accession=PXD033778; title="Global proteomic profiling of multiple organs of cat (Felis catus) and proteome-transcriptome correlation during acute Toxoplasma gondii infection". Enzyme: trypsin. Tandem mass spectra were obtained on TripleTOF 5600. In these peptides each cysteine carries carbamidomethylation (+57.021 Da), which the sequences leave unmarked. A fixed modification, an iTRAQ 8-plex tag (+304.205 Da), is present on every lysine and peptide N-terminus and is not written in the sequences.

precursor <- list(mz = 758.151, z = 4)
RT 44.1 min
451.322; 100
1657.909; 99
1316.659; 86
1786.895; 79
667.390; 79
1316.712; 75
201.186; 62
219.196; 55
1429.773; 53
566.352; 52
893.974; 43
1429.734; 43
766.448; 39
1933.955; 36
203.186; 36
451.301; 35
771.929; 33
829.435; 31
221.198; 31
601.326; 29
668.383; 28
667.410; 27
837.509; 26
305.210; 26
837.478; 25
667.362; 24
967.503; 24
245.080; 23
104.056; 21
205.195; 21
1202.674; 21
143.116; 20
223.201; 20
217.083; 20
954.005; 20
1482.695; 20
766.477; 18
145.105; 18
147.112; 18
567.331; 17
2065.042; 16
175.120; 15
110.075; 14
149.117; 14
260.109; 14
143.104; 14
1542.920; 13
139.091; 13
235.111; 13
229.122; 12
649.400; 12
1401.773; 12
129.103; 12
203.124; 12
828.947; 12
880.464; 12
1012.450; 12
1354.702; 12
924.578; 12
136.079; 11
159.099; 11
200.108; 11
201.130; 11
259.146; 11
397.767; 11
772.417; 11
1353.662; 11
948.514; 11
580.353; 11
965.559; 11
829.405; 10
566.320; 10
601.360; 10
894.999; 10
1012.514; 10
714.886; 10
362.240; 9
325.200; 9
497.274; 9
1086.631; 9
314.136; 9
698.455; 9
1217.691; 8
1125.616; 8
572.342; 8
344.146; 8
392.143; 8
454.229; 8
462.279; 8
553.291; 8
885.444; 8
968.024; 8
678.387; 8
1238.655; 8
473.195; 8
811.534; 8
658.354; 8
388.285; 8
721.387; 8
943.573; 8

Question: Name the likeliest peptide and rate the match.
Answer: GKEYDDLLDEFMQAVTDK
Reliability: very high
Also possible: none found

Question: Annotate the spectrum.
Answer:
- 451.322: y1
- 566.352: y2
- 667.390: y3
- 766.448: y4
- 837.509: y5
- 965.559: y6
- 362.240: b1
- 397.767: b2++
- 1086.631: b4
- 601.326: b5++
- 1316.712: b6
- 1429.773: b7
- 771.929: b8++
- 1657.909: b9
- 829.435: b9++
- 893.974: b10++
- 967.503: b11++
- 2065.042: b12
- 325.200: y3-H2O++
- 948.514: y6-NH3
- 1354.702: y9-H2O
- 885.444: b10-NH3++
- 344.146: internal DDL
- 392.143: internal DEF
- 305.210: whole tag

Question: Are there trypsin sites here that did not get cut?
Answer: After K2; 1 in total.